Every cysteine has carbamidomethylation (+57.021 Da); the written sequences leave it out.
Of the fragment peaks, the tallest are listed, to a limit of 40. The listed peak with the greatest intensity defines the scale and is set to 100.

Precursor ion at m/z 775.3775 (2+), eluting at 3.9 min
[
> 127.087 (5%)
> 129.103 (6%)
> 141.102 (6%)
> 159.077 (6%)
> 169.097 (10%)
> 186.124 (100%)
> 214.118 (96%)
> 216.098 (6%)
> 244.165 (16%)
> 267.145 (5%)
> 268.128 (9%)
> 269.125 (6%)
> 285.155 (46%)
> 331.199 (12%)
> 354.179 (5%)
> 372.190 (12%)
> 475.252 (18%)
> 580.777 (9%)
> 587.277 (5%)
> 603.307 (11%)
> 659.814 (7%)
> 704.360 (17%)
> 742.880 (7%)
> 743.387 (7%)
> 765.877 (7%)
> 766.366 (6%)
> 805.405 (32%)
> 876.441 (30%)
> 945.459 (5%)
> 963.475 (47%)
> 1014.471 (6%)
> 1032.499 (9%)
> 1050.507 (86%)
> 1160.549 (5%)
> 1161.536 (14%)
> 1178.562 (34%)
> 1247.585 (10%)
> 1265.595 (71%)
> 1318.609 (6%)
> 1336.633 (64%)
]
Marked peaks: y1-H2O+ at 129.103; internal AS at 159.077; a2+ at 186.124; b2+ at 214.118; internal SQ at 216.098; y2+ at 244.165; b3-H2O+ at 267.145; b3-NH3+ at 268.128; b3+ at 285.155; y3+ at 331.199; b4-H2O+ at 354.179; b4+ at 372.190; y5+ at 475.252; y12-H2O++ at 580.777; b6+ at 587.277; y6+ at 603.307; y14-H2O++ at 659.814; y7+ at 704.360; prec-H2O++ at 766.366; y8+ at 805.405; y9+ at 876.441; y10-H2O+ at 945.459; y10+ at 963.475; y11-H2O+ at 1032.499; y11+ at 1050.507; y12-H2O+ at 1160.549; y12-NH3+ at 1161.536; y12+ at 1178.562; y13-H2O+ at 1247.585; y13+ at 1265.595; y14+ at 1336.633
Suggested sequence: NVASQSSATTQGSSPK [99%]
Modifications: none | Monoisotopic mass: 1548.7380 Da | Matched intensity: 93% | Bonds covered: 12 of 15 | Observed mass: 1548.740 Da

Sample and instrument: Digestion enzyme: trypsin. MS/MS fragmentation: HCD.